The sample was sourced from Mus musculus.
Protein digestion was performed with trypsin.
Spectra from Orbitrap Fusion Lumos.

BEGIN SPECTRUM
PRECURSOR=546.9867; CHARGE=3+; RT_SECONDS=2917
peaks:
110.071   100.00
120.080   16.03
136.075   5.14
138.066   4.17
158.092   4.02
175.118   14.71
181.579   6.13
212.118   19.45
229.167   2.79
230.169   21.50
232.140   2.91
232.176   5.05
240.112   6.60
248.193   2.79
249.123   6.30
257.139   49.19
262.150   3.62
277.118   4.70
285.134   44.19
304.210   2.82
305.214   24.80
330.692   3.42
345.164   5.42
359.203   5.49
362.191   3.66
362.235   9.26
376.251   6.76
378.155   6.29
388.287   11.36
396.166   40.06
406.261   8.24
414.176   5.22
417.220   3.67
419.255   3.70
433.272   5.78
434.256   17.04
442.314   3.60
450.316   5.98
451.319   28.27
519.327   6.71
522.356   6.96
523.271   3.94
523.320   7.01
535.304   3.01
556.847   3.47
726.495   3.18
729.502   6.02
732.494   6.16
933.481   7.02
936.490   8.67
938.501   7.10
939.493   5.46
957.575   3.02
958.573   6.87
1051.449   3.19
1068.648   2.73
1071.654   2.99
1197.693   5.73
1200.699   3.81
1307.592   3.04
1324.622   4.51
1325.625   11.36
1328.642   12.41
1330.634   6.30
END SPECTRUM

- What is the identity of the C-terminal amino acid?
  K = lysine.

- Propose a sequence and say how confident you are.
  HFELGGDK[+304.2071]K[+304.2071]
Match probability: 0.98

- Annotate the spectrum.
  110.07 (imm H); 120.08 (imm F); 249.12 (int. FE-CO); 257.14 (a2); 277.12 (int. FE); 285.13 (b2); 305.21 (intact tag); 396.17 (b3-H2O); 414.18 (b3); 442.31 (y2++); 451.32 (y1); 519.33 (y4-H2O++); 556.85 (y5++)

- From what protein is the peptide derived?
  Large ribosomal subunit protein eL42 (Rpl36a, P83882), residues 90 to 98 (shared; other genes: 1).

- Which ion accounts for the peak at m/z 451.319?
  The signal at m/z 451.319 is annotated y1: the last residue (K), charge 1+.

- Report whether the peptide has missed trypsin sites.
  Missed cleavages: 1; C-terminal to K8.

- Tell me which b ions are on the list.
  b2 and b3.